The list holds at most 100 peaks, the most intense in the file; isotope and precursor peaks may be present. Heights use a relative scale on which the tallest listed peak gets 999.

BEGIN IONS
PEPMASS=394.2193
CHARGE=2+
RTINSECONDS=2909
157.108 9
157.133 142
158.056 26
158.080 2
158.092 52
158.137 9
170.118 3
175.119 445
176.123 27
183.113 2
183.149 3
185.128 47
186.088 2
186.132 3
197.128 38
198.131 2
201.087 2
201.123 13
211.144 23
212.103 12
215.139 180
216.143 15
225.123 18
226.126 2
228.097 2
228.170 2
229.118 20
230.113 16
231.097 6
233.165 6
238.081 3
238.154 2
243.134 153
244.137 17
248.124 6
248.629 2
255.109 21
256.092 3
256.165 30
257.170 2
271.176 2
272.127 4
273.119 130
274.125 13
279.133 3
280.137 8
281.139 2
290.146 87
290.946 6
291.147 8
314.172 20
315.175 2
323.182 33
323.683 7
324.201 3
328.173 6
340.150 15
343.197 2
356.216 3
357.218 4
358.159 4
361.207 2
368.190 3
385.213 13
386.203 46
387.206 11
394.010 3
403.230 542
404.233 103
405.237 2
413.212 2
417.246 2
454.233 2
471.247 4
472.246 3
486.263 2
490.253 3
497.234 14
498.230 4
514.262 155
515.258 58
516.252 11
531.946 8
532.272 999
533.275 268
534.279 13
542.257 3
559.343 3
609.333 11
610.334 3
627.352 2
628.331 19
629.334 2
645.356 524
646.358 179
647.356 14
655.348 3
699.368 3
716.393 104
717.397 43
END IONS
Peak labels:
175.119 → y1
290.146 → y2
403.230 → y3
532.272 → y4
645.356 → y5
323.182 → y5 2+
716.393 → y6
256.165 → b3
157.108 → y1-H2O
158.092 → y1-NH3
273.119 → y2-NH3
386.203 → y3-NH3
514.262 → y4-H2O
627.352 → y5-H2O
628.331 → y5-NH3
699.368 → y6-NH3
238.154 → b3-H2O
228.170 → a3
157.133 → internal AI-CO
185.128 → internal AI
201.123 → internal ID-CO
215.139 → internal IE-CO
225.123 → internal IE-H2O
229.118 → internal ID
243.134 → internal IE
314.172 → internal AIE
340.150 → internal EID-H2O
356.216 → internal IEI
358.159 → internal EID
471.247 → internal IEID
176.123 → y1 M+1
186.132 → internal AI M+1
216.143 → internal IE-CO M+1
226.126 → internal IE-H2O M+1
244.137 → internal IE M+1
257.170 → b3 M+1
274.125 → y2-NH3 M+1
291.147 → y2 M+1
315.175 → internal AIE M+1
323.683 → y5 2+ M+1
387.206 → y3-NH3 M+1
404.233 → y3 M+1
405.237 → y3 M+2
533.275 → y4 M+1
534.279 → y4 M+2
629.334 → y5-NH3 M+1
646.358 → y5 M+1
717.397 → y6 M+1
Potential peptides:
* AAIEIDR (prob. 99%)
PTMs: none; Molecular formula: C33H58N10O12; Calculated mass: 786.4236 Da; Intensity explained: 92%; Backbone bonds with an ion: 6 of 6; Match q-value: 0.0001; Protein match: Large ribosomal subunit protein bL20 (rplT, Q9I0A2); Residues: 86-92; Protein's organism: Pseudomonas aeruginosa; Order not shown by the fragments: none

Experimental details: Sample species: Pseudomonas aeruginosa PAO1. Recorded for this sample: material: cells; medium: M9 minimal medium; time: 16 h (mid-log phase). The enzyme used for digestion was trypsin. Instrument of acquisition: Q Exactive.